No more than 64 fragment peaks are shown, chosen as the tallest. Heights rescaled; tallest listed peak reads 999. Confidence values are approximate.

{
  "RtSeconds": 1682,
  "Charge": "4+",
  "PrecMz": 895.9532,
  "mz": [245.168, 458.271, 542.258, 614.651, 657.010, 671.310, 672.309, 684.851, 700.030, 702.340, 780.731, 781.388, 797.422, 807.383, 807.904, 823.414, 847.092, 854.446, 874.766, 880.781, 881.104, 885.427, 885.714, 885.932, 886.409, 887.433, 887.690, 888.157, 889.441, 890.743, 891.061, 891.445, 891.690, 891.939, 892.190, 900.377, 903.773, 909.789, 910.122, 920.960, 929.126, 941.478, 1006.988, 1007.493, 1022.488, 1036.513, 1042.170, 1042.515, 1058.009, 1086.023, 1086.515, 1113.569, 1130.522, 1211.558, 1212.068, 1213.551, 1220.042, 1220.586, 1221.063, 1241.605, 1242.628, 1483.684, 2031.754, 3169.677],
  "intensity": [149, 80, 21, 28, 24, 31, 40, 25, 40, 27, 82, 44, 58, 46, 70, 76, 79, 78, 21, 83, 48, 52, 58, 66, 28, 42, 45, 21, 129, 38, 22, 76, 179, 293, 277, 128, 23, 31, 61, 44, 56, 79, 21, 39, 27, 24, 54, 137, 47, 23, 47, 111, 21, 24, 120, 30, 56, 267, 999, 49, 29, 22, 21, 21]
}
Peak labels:
ion	m/z
y4	458.271
b19^3+	657.010
b20^3+	700.030
b22^3+	780.731
y7	797.422
b23^3+	823.414
b24^3+	847.092
y8	854.446
b25^3+	880.781
precursor-H2O^4+	891.445
precursor-NH3^4+	891.690
precursor-NH3^4+ isotope	891.939
precursor-NH3^4+ 2nd isotope	892.190
b26^3+	909.789
b26^3+ isotope	910.122
b18^2+	920.960
y9	941.478
y10	1042.515
y11	1113.569
y12	1241.605
Peptide: SRGPPRPRPAPAVGEAEDKENQQATSGPNQPSVR
Estimated confidence: high
Runners-up: none
Formula: C148H242N52O52 | Precursor error: -1.5 ppm | Intensity explained: 38% | Backbone bonds with an ion: 10 of 33 | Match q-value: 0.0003 | Protein: Y-box-binding protein 3 (YBX3, P16989) | Residues: 293-326 | Protein's organism: Homo sapiens | Order not shown by the fragments: S1-D18, N21-Q22, P28-Q30, P31-R34

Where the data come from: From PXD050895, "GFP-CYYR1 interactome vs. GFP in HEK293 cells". Derived from Homo sapiens. Conditions of this sample: strain: HEK293; material: cell lysate; extract: GFP-Trap affinity pull-down. Digestion: trypsin. Fragmentation by HCD; spectra measured on Q Exactive HF-X.